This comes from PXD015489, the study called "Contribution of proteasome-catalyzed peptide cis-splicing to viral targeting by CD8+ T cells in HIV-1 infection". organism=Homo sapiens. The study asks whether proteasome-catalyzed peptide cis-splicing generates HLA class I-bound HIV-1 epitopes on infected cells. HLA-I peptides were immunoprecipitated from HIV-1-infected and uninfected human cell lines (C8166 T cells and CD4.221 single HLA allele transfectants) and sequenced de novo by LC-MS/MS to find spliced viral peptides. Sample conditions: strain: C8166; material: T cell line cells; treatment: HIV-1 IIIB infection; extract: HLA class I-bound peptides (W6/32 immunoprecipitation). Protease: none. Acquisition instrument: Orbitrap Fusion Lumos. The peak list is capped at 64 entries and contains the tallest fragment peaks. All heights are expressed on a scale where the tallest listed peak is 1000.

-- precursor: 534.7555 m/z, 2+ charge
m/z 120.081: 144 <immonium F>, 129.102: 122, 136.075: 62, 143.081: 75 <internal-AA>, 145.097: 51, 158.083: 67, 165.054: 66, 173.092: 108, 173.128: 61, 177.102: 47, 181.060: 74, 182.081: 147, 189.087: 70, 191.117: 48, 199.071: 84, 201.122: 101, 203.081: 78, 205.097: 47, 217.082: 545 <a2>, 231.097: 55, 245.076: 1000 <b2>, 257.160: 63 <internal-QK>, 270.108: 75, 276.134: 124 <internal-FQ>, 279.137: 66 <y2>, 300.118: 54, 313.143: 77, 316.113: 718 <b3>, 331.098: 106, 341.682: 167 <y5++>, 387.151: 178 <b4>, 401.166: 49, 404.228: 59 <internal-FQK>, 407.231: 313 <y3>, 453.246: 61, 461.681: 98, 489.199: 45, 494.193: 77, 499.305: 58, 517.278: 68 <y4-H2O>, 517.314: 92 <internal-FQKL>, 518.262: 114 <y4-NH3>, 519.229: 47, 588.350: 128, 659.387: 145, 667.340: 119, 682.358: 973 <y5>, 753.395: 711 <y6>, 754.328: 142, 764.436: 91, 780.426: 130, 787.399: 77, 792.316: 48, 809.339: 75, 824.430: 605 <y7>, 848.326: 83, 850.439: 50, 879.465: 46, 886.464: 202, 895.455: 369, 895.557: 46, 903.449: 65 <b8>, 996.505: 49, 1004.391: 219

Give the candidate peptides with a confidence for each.
1. DEAAFQKLM(ox) - high, 99%

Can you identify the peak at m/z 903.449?
Ion: b8. m/z: 903.449. Corresponds to the first 8 residues (DEAAFQKL), charge 1+.

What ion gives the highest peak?
The ion at m/z 245.076 is b2, corresponding to the first 2 residues (DE), charge 1+.

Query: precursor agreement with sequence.
+0.7 ppm, based on a calculated m/z of 534.7551.

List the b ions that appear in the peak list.
b2, b3, b4 and b8.